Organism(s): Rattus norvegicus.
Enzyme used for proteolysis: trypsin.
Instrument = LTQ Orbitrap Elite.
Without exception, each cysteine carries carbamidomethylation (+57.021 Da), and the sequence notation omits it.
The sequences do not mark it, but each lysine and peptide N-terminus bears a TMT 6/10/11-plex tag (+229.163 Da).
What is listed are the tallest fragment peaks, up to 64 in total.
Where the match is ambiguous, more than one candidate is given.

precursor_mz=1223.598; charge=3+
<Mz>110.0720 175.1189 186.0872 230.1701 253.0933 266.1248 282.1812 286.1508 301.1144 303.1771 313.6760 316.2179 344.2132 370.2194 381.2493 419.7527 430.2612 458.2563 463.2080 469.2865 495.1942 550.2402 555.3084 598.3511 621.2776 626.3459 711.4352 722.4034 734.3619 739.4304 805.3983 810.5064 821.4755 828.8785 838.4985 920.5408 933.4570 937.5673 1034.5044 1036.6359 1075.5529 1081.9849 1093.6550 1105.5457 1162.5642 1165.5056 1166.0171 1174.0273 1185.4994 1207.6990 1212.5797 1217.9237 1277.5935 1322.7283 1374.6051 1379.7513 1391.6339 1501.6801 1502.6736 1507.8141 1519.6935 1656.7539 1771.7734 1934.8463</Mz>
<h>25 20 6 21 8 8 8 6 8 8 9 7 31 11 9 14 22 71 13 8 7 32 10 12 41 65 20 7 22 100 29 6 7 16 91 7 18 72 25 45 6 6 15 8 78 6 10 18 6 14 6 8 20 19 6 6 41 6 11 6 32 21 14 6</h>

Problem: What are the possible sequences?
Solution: NNPAIVVVGNN[Deamidated]GQINYDHQNDGATQALASCQR
Reliability: confident, 99%

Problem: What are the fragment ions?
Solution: 110.07 (H immonium), 175.12 (y1), 186.09 (int GQ), 230.17 (tag ion), 253.09 (int DH), 266.12 (int HQ), 282.18 (int PAI), 286.15 (y2-NH3), 301.11 (int N[Deamidated]GQ), 303.18 (y2), 316.22 (a1), 344.21 (b1), 381.25 (int PAIV), 430.26 (a2), 458.26 (b2), 463.21 (y3), 495.19 (int DHQN), 550.24 (y4), 555.31 (b3), 598.35 (a4), 621.28 (y5), 626.35 (b4), 711.44 (a5), 722.40 (b5-NH3), 734.36 (y6), 739.43 (b5), 805.40 (y7), 810.51 (a6), 821.48 (b6-NH3), 828.88 (y15++), 838.50 (b6), 920.54 (b7-NH3), 933.46 (y8), 937.57 (b7), 1034.50 (y9), 1036.64 (b8), 1075.55 (b18++), 1093.66 (b9), 1105.55 (y10), 1162.56 (y11), 1165.51 (y21-NH3++), 1166.02 (y21-NH3++ iso1), 1174.03 (y21++), 1207.70 (b10), 1217.92 (prec-NH3+++), 1277.59 (y12), 1322.73 (b11), 1374.61 (y13-NH3), 1379.75 (b12), 1391.63 (y13), 1501.68 (y14-H2O), 1502.67 (y14-NH3), 1507.81 (b13), 1519.69 (y14), 1656.75 (y15), 1771.77 (y16), 1934.85 (y17)